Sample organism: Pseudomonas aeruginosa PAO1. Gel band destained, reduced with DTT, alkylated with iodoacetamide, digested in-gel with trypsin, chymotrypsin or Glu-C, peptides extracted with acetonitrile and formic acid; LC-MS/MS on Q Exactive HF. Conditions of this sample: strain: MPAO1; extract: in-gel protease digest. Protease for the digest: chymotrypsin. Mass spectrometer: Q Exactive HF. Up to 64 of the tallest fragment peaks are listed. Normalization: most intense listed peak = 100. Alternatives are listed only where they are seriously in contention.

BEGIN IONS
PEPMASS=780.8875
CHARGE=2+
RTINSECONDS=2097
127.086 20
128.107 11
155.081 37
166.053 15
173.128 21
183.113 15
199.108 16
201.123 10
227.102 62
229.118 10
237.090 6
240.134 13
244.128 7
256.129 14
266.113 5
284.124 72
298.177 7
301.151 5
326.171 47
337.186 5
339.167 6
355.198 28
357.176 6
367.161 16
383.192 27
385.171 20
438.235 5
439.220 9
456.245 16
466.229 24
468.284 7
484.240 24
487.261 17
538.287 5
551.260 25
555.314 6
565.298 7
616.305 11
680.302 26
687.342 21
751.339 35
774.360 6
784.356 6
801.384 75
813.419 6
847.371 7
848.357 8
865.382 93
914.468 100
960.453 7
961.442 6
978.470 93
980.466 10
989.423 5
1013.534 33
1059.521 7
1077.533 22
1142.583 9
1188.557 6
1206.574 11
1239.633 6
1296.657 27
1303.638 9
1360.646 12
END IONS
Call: VTGPEVINAESRAAM(+15.99)
Assignment confidence: 0.99
Mods: oxidation on M15; Mass error: -0.6 ppm; Share of listed intensity explained: 91%; Bond coverage: 11 of 14; Organism: Pseudomonas aeruginosa; Precursor neutral mass: 1559.760 Da; Termini: one end was not made by the enzyme; Order not shown by the fragments: V1-T2, S11-A13
Peak labels: y9-CH4SO = 914.468, y8 = 865.382, y9 = 978.470, y8-CH4SO = 801.384, internal GPE = 284.124, internal PE = 227.102, internal PEV = 326.171, internal GP = 155.081, y7 = 751.339, y10-CH4SO = 1013.534, b4 = 355.198, y13-CH4SO = 1296.657, internal GPEV = 383.192, y6 = 680.302, y5 = 551.260, b5 = 484.240, b5-H2O = 466.229, y10 = 1077.533, y7-CH4SO = 687.342, a2 = 173.128, internal TGPE = 385.171, internal GP-CO = 127.086, y5-CH4SO = 487.261, internal PE-CO = 199.108, a5 = 456.245, y1 = 166.053, b2-H2O = 183.113, internal TGP = 256.129, b3-H2O = 240.134, y13 = 1360.646, y6-CH4SO = 616.305, y11 = 1206.574, b2 = 201.123, internal EV = 229.118, y12 = 1303.638, y11-CH4SO = 1142.583, y8-NH3 = 848.357, y10-H2O = 1059.521, y9-H2O = 960.453, y3-CH4SO = 244.128, y8-H2O = 847.371, b6-H2O = 565.298, y9-NH3 = 961.442, y11-H2O = 1188.557, y2 = 237.090, y12-CH4SO = 1239.633, internal GPE-H2O = 266.113, b4-H2O = 337.186